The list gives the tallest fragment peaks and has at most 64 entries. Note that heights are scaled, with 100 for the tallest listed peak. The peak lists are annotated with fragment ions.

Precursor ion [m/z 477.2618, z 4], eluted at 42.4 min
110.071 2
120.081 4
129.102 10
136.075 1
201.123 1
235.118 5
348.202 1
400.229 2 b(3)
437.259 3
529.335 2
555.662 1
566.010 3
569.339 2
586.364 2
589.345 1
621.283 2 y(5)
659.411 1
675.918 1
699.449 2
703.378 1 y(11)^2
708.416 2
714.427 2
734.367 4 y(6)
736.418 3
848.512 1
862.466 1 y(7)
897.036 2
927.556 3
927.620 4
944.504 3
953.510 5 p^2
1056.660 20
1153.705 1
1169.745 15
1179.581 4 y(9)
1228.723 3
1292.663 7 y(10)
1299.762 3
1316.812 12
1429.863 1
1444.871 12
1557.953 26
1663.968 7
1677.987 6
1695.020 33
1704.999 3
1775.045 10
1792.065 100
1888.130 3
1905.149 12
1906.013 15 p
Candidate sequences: {"RDKTIIMWKLTRDET": "90%"}
Calculated monoisotopic mass: 1905.0142 Da | Precursor error: +2.0 ppm | Matched intensity: 11% | Backbone bonds with an ion: 7 of 14 | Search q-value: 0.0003 | Protein: Small ribosomal subunit protein RACK1 (RACK1, P63243) | Observed mass: 1905.018 Da | Residues the ladder does not order: R1-K3, M7-W8, T11-T15
Apparently also in the isolation window: LPHLQFLELKRNRIK (4+, m/z 477.04): b(3) 348.202, b(5) 589.345, b(6) 736.418, y(7) 927.620, y(8) 1056.660, y(9) 1169.745, y(10) 1316.812, y(11) 1444.871, y(12) 1557.953, y(13) 1695.020, y(14) 1792.065

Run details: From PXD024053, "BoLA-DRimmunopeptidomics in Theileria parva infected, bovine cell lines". Species of origin: Bos taurus. Immunopeptidomics of Theileria parva-infected bovine lymphocyte cell lines with defined BoLA genotypes, to identify parasite peptides presented by BoLA-I and BoLA-DR as candidate T-cell antigens. These runs hold BoLA-DR (ILA-21) eluted peptides from individual cell lines, split into pooled odd and even HPLC fractions. Cell lysis, BoLA-I depletion then BoLA-DR immunoaffinity capture (ILA-21), acid elution, RP-HPLC fractionation with odd/even pooling; nanoLC-MS/MS on PepMap C18, HCD top20 on Orbitrap Fusion Lumos or Q Exactive HF-X. No protease digestion was performed before the peptides were measured.